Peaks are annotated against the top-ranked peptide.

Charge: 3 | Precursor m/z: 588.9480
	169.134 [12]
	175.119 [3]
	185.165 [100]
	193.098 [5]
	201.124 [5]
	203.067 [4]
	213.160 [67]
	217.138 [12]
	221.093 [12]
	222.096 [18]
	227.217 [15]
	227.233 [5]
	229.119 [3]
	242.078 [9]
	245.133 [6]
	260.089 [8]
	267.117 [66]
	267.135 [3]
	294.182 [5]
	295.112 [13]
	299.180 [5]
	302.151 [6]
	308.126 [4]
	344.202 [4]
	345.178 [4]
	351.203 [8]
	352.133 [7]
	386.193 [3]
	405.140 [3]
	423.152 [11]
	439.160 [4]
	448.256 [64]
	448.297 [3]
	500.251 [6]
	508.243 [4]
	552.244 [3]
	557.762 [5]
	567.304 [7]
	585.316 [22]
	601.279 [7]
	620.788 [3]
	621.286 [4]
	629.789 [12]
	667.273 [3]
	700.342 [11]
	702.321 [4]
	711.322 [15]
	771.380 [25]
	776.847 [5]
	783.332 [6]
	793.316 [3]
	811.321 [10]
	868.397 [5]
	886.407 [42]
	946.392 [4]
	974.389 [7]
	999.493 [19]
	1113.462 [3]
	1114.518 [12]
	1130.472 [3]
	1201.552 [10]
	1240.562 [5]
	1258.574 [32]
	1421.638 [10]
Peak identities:
y2+	294.182
y3+	351.203
y4+	448.256
y5+	585.316
y6+	700.342
y7+	771.380
y7++	386.193
y8+	886.407
y9+	999.493
y9++	500.251
y10+	1114.518
y10++	557.762
y11+	1201.552
y11++	601.279
y12+	1258.574
y12++	629.789
y13+	1421.638
y13++	711.322
y14++	776.847
b2+	213.160
b3+	344.202
y8-H2O+	868.397
y12-H2O+	1240.562
y12-H2O++	620.788
y13-H2O++	702.321
a2+	185.165
int YG-CO	193.098
int DL-CO	201.124
int SD	203.067
int LM-CO	217.138
int YG	221.093
int DL	229.119
int GSD-H2O	242.078
int LM	245.133
int GSD	260.089
int MY-CO	267.117
int MY	295.112
int PGF	302.151
int YGS	308.126
int MYG	352.133
int YGSD	423.152
int DADH	439.160
y12-H2O++ isotope	621.286
Assignment: VLMYGSDLDADHPGFK
Confidence: confident
Could also be: none
Precursor mass error: +1.9 ppm
Cleavages seen: 13 of 15
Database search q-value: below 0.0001
Protein match: tryptophan 5-monooxygenase (tph1a, Q6PBX4)
Protein positions: 161-176
Species: Danio rerio
Order taken from the database: V1-L2, F15-K16

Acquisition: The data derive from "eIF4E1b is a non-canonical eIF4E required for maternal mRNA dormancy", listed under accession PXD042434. Taxon: Danio rerio. Digestion of the proteins employed trypsin. Fragmented using HCD.